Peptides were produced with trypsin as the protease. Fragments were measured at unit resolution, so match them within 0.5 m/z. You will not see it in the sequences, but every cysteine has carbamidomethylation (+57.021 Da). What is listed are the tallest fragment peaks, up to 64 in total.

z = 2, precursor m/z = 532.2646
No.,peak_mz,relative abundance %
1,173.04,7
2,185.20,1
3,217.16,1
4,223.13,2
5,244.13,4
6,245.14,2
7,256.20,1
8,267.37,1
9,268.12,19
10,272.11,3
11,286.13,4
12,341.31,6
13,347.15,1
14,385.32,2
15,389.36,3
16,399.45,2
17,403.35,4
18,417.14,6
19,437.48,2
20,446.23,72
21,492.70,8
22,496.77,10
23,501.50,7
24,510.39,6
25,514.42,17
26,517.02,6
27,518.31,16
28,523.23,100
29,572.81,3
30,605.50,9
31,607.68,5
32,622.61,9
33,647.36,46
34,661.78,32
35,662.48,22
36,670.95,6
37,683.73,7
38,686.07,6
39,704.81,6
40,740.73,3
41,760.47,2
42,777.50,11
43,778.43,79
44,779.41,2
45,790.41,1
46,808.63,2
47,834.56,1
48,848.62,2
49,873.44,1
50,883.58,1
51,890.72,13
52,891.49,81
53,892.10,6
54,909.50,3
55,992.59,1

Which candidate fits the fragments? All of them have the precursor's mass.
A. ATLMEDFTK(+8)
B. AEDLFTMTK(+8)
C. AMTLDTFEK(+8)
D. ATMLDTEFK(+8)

A (ATLMEDFTK(+8)). b and y ion matches: 16 for A, 5 for B, 6 for C and 9 for D.

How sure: confident
Matched peaks:
b2	173.04
y2	256.20
b3-H2O	268.12
b3	286.13
a4	389.36
y3	403.35
b4	417.14
y7++	446.23
y8++	496.77
y4	518.31
parent-H2O++	523.23
y5	647.36
y6	778.43
y6 isotope	779.41
b7-H2O	790.41
y7-H2O	873.44
y7	891.49
b8	909.50